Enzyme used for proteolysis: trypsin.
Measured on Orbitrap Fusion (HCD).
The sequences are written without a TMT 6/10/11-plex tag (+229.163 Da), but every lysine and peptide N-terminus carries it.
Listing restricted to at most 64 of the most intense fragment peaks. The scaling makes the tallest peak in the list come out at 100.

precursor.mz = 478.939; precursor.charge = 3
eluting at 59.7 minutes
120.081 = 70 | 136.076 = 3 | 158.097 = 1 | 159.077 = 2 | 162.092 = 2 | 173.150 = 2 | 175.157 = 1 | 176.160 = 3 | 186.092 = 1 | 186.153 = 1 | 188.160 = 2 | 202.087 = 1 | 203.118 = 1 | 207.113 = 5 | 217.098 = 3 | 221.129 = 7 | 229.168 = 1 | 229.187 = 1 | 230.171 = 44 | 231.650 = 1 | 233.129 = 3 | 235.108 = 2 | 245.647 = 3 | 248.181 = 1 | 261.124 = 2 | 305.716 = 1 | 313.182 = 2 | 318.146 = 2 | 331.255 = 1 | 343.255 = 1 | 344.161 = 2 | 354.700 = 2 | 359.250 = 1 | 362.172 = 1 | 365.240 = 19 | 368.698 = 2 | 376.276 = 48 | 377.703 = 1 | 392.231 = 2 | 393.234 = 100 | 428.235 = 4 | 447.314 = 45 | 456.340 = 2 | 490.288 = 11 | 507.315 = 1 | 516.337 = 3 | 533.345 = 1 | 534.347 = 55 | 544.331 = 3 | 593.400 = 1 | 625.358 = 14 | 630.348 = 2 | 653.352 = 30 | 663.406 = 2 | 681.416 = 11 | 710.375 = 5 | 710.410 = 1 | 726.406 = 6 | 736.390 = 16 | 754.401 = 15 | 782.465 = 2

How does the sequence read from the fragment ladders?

From precursor m/z 478.939 and charge 3+, the neutral mass comes to 1433.795 Da.

y ions, from the C-terminus, starting at water plus a proton (19.018):
y1 376.276: +357.258 = K(+229.16)
y2 447.314: +71.038 = A
y3 534.347: +87.033 = S
y4 681.416: +147.069 = F
y5 782.465: +101.049 = T
Between the last y ion and the whole peptide (MH+): 652.34 = residues left unassigned

b-ion ladder, read starting at the N-terminus, from a single proton (1.007):
b1 393.234: +392.227 = Y with the terminal +229.16
b2 490.288: +97.054 = P
b3 653.352: +163.064 = Y
b4 754.401: +101.049 = T

Answer: the peptide is YPYTFSAK, with calculated mass 1433.796 Da.

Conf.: 0.99
Peaks accounted for:
m/z 376.276: y1 +K
m/z 447.314: y2 +A
m/z 534.347: y3 +S
m/z 681.416: y4 +F
m/z 782.465: y5 +T
m/z 393.234: b1 +Y
m/z 490.288: b2 +P
m/z 653.352: b3 +Y
m/z 754.401: b4 +T
m/z 359.250: y1-NH3
m/z 516.337: y3-H2O
m/z 663.406: y4-H2O
m/z 736.390: b4-H2O
m/z 365.240: a1
m/z 625.358: a3
m/z 726.406: a4
m/z 159.077: int(SA)
m/z 207.113: int(FS-CO)
m/z 217.098: int(FS-H2O)
m/z 233.129: int(PY-CO)
m/z 235.108: int(FS)
m/z 261.124: int(PY)
m/z 344.161: int(PYT-H2O)
m/z 362.172: int(PYT)
m/z 120.081: imm(F)
m/z 136.076: imm(Y)
m/z 230.171: whole tag